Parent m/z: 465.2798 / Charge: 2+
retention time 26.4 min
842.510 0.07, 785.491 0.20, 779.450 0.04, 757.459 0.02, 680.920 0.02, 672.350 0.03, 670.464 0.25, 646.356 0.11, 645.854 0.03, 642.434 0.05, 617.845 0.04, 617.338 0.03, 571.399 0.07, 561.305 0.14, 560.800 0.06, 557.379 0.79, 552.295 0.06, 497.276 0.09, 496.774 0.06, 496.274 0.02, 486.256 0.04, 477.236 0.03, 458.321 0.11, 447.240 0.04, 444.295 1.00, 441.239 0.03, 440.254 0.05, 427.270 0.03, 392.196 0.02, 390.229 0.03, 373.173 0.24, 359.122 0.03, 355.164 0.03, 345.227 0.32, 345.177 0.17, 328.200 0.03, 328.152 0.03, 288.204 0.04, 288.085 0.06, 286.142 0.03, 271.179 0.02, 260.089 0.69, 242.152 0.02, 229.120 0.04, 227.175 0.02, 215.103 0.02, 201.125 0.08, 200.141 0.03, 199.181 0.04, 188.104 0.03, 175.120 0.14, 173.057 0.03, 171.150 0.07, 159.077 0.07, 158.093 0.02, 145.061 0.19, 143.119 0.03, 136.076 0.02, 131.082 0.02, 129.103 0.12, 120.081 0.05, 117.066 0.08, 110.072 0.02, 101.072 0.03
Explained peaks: y(1) = 175.120 | y(2) = 288.204 | y(3) = 345.227 | y(4) = 444.295 | y(5) = 557.379 | y(6) = 670.464 | y(7) = 785.491 | y(8) = 842.510 | b(2) = 145.061 | b(3) = 260.089 | b(4) = 373.173 | b(5) = 486.256 | y(1)-17 = 158.093 | y(2)-17 = 271.179 | y(3)-17 = 328.200 | y(4)-17 = 427.270 | b(4)-18 = 355.164 | a(2) = 117.066 | a(4) = 345.177 | internal-GD = 173.057 | internal-LI-28 = 199.181 | internal-DL-28 = 201.125 | internal-LI = 227.175 | internal-DL = 229.120 | internal-GDL = 286.142
Peptide: SGDLIVGLR [99%]
Mods: none | Molecular formula: C40H72N12O13 | Precursor error: +11.7 ppm | Intensity explained: 72% | Cleavages seen: 8 of 8 | Source protein: Phosphoribosylformylglycinamidine cyclo-ligase (purM, Q6LXU3) | Residues: 168-176

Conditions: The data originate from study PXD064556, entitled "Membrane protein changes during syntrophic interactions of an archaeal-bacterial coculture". The study covers Nitratidesulfovibrio vulgaris str. Hildenborough and Methanococcus maripaludis S2. Recorded for this sample: material: whole cells; medium: CCMA medium, anaerobic, 37 °C; time: stationary phase. Proteolysis was carried out with trypsin. Acquisition: HCD on Orbitrap Exploris 480.